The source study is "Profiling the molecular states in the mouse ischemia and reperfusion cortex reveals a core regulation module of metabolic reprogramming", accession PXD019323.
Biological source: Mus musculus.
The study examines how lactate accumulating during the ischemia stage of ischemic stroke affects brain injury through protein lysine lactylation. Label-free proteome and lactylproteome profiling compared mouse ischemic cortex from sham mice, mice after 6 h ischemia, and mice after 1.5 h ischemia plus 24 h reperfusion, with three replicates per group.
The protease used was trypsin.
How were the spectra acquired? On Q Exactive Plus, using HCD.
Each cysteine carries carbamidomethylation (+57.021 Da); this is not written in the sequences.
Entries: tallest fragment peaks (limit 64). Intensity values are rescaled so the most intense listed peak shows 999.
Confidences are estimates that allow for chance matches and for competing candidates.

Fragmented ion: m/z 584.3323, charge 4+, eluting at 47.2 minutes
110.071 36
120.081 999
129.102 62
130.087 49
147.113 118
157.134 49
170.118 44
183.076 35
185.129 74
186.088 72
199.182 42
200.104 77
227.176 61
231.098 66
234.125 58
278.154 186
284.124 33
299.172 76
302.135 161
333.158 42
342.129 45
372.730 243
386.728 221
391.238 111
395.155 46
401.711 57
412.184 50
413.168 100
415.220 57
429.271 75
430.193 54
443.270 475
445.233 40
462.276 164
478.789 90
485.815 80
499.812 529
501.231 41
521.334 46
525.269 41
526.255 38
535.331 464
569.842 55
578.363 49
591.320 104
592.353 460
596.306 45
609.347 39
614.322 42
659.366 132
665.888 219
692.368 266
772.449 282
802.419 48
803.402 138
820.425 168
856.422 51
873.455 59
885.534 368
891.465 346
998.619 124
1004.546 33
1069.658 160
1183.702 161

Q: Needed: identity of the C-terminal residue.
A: Lysine (K)

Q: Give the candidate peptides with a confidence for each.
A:
  GLHHK[+86.0368]ILLANFLAQTEALMK | 0.90

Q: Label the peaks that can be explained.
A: {"120.081": "Imm-F", "499.812": "b(8)^2+", "443.270": "b(7)^2+", "535.331": "b(9)^2+", "592.353": "b(10)^2+", "885.534": "b(7)", "891.465": "y(8)", "772.449": "b(6)", "692.368": "y(6)", "386.728": "b(6)^2+", "665.888": "b(11)^2+", "278.154": "y(2)", "820.425": "y(7)", "462.276": "y(4)", "1183.702": "b(10)", "302.135": "internal-TEA", "1069.658": "b(9)", "803.402": "y(7)-NH3", "659.366": "b(5)", "998.619": "b(8)", "147.113": "y(1)", "391.238": "y(3)", "591.320": "y(5)", "200.104": "internal-AQ", "299.172": "internal-LAN", "185.129": "internal-LA", "186.088": "internal-AN", "231.098": "internal-TE", "129.102": "y(1)-H2O", "227.176": "internal-IL", "873.455": "y(8)-H2O", "401.711": "y(7)-H2O^2+", "415.220": "internal-TEAL", "430.193": "internal-AQTE", "157.134": "internal-LA-CO", "130.087": "y(1)-NH3", "802.419": "y(7)-H2O", "333.158": "internal-ANF", "199.182": "internal-IL-CO", "445.233": "b(4)", "110.071": "Imm-H", "1004.546": "y(9)", "284.124": "internal-TEA-H2O"}